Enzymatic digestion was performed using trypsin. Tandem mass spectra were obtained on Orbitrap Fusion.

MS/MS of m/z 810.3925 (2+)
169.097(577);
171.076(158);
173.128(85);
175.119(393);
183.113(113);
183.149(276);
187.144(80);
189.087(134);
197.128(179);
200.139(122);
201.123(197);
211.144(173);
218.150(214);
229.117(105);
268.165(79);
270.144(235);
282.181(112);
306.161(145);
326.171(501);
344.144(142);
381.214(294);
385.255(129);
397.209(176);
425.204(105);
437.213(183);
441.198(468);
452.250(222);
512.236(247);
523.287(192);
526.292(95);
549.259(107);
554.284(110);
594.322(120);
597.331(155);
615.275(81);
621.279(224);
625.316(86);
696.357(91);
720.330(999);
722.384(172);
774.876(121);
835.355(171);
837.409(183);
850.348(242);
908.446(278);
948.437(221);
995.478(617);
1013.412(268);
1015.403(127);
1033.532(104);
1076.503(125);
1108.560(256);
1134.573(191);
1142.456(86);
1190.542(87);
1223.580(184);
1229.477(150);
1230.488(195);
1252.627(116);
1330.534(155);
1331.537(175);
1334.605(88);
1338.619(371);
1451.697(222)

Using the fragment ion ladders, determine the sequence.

Precursor record: m/z 810.3925 | charge 2+ | neutral mass 1618.770 Da.

The y ladder begins at 19.018 (water plus a proton) and is read from the C-terminus:
y2 218.150: +199.132 = possibly A + K
y3 381.214: +163.064 = Y
y4 452.250: +71.036 = A
y5 523.287: +71.037 = A
y6 594.322: +71.035 = A
y7 722.384: +128.062 = Q
y8 837.409: +115.025 = D
y9 908.446: +71.037 = A
y10 995.478: +87.032 = S
y11 1108.560: +113.082 = L/I
y12 1223.580: +115.020 = D
y13 1338.619: +115.039 = D
y14 1451.697: +113.078 = L/I
From the last y ion to the intact peptide (MH+): 168.08 = possibly A + P

From a start of one proton (1.007), the b ions read from the N-terminal end:
b2 169.097: +168.090 = possibly A + P
b3 282.181: +113.084 = L/I
b4 397.209: +115.028 = D
b5 512.236: +115.027 = D
b6 625.316: +113.080 = L/I

Putting the steps together: {168.090}LDDLSADQAAAY{199.132}. This is not a full sequence. Any L could be I.

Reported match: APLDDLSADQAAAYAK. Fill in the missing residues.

168.090 = AP (calculated 168.090)
199.132 = AK (calculated 199.132)
Peptide mass: 1618.784 Da (calculated).

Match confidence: very likely, 90%
Peak labels:
169.097	b2
200.139	y2-H2O
201.123	y2-NH3
218.150	y2
282.181	b3
326.171	PLD internal
344.144	LDD internal
381.214	y3
397.209	b4
441.198	PLDD internal
452.250	y4
512.236	b5
523.287	y5
554.284	PLDDL internal
594.322	y6
625.316	b6
722.384	y7
774.876	y15(2+)
837.409	y8
908.446	y9
995.478	y10
1108.560	y11
1223.580	y12
1338.619	y13
1451.697	y14
Another precursor seems to contribute: LTAGSNGALDPADFDR (2+, m/z 810.38): y1 175.119, y3 437.213, y6 720.330, y7 835.355, y8 948.437, y10 1076.503, y11 1190.542